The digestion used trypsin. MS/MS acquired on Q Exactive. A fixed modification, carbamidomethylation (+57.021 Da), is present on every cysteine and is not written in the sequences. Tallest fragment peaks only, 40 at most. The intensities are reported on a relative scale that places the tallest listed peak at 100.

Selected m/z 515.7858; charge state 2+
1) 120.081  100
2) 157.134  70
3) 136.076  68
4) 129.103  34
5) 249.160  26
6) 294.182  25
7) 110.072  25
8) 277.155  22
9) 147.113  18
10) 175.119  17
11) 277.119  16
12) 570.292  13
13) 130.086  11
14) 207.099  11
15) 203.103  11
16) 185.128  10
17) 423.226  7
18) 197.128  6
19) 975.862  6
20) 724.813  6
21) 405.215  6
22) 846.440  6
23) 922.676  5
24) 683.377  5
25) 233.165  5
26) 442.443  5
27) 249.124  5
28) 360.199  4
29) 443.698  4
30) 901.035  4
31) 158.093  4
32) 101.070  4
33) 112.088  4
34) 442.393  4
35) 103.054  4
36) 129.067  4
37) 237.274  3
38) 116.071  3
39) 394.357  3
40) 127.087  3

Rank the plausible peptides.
{"AIYIFEFK": "probable", "AIYLFEFK": "outside chance"}

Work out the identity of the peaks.
147.113 y1, 294.182 y2, 423.226 y3, 570.292 y4, 683.377 y5, 846.440 y6, 185.128 b2, 129.103 y1-H2O, 130.086 y1-NH3, 277.155 y2-NH3, 405.215 y3-H2O, 157.134 a2, 249.124 internal-FE-CO, 277.119 internal-FE, 120.081 imm F, 136.076 imm Y

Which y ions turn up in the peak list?
y1, y2, y3, y4, y5 and y6.

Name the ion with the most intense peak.
Peak at m/z 120.081, assigned imm F: the immonium ion of phenylalanine.